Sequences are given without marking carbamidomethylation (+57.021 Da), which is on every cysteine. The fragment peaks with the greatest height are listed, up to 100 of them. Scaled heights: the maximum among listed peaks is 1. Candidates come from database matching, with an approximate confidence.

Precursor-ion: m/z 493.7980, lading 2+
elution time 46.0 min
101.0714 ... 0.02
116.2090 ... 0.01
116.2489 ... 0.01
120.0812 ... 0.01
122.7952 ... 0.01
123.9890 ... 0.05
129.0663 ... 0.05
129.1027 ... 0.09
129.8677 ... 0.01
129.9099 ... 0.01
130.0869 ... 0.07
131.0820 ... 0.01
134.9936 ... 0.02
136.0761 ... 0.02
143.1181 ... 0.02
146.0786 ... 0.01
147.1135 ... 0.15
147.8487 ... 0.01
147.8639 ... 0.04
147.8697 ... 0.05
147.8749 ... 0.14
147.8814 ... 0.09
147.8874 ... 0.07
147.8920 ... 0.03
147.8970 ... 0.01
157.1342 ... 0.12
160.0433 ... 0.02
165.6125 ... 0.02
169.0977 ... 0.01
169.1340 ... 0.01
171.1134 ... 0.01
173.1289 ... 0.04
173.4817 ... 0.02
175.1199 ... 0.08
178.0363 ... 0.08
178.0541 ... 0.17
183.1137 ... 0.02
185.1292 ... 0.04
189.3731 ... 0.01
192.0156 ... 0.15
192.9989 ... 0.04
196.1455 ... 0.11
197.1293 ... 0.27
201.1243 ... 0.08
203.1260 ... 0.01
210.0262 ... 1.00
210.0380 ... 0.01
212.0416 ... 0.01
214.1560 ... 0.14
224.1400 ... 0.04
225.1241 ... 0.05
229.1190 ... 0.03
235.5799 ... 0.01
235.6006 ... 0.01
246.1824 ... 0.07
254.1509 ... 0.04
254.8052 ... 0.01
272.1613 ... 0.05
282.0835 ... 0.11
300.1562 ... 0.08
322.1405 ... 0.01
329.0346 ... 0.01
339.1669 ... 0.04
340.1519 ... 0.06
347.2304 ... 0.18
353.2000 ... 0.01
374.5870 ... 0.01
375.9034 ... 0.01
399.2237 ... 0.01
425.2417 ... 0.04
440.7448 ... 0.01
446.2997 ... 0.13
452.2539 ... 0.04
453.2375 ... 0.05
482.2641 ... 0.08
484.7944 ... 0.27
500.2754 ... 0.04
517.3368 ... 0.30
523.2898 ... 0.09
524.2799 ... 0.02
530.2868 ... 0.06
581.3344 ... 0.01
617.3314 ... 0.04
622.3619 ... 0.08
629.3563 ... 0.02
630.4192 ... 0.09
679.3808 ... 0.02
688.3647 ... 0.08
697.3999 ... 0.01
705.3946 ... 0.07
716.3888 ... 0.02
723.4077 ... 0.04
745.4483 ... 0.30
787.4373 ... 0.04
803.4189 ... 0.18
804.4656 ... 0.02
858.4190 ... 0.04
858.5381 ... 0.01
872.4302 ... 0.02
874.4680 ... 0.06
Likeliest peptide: QIDLAVTVK
Assignment confidence: very high
Lower-ranked matches: none found
Modified residues: none
Formula: C44H79N11O14
Precursor mass error: +0.7 ppm
Cleavages seen: 8 of 8
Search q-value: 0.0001
From protein: Uncharacterized protein (DVU_0133, Q72FT0)
Order not shown by the fragments: none
Fragment matches: 101.07 is a1, 129.10 is y1-H2O, 130.09 is y1-NH3, 147.11 is y1, 214.16 is a2, 224.14 is b2-H2O, 225.12 is b2-NH3, 246.18 is y2, 254.15 is internal-AVT-H2O, 272.16 is internal-AVT, 300.16 is internal-DLA, 339.17 is b3-H2O, 340.15 is b3-NH3, 347.23 is y3, 399.22 is internal-DLAV, 446.30 is y4, 452.25 is b4-H2O, 453.24 is b4-NH3, 484.79 is parent-H2O 2+, 517.34 is y5, 523.29 is b5-H2O, 622.36 is b6-H2O, 630.42 is y6, 723.41 is b7-H2O, 745.45 is y7, 858.54 is y8

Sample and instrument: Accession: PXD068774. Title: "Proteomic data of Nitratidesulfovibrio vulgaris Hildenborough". The analysed material came from Nitratidesulfovibrio vulgaris str. Hildenborough. Conditions of this sample: strain: Hildenborough DSM 644; material: whole cell pellet; treatment: no sulfamethoxazole; dose: 0 µM; medium: hydrogen, acetate, sulfate; time: day 31, late stationary phase; extract: tryptic digest of crude extract. Protein digestion was performed with trypsin. Acquisition: HCD on Orbitrap Fusion.